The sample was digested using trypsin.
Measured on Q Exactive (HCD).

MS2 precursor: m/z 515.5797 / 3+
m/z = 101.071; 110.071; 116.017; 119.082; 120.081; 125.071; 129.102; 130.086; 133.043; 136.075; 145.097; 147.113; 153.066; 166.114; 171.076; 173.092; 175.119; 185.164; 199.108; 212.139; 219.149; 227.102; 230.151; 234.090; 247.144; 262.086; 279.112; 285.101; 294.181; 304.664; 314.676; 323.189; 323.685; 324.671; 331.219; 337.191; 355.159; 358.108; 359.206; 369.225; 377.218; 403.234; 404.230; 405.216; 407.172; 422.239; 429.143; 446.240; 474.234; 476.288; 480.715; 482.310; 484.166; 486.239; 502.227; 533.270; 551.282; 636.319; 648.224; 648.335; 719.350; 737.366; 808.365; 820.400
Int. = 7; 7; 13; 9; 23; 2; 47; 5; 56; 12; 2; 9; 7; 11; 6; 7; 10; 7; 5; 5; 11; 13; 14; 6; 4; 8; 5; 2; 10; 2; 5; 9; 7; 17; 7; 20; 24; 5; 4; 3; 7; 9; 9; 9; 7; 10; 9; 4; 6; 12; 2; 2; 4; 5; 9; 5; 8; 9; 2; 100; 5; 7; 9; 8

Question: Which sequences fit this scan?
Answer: TKFVC[Carbamidomethyl]TC[Carbamidomethyl]PEQFK
ID confidence: 99%

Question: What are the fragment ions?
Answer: imm. Q 101.071, imm. F 120.081, y1-H2O 129.102, y1-NH3 130.086, imm. C(cam) 133.043, y1 147.113, b2-H2O 212.139, b2 230.151, y2 294.181, y5++ 324.671, int PEQ 355.159, b3-H2O 359.206, b3 377.218, y3-H2O 404.230, y3-NH3 405.216, int FVC[Carbamidomethyl] 407.172, y3 422.239, b4 476.288, int PEQF 502.227, y4-H2O 533.270, y4 551.282, b5 636.319, y5 648.335, b6-H2O 719.350, b6 737.366, y6 808.365

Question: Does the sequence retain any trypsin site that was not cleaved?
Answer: 1 missed, following K2.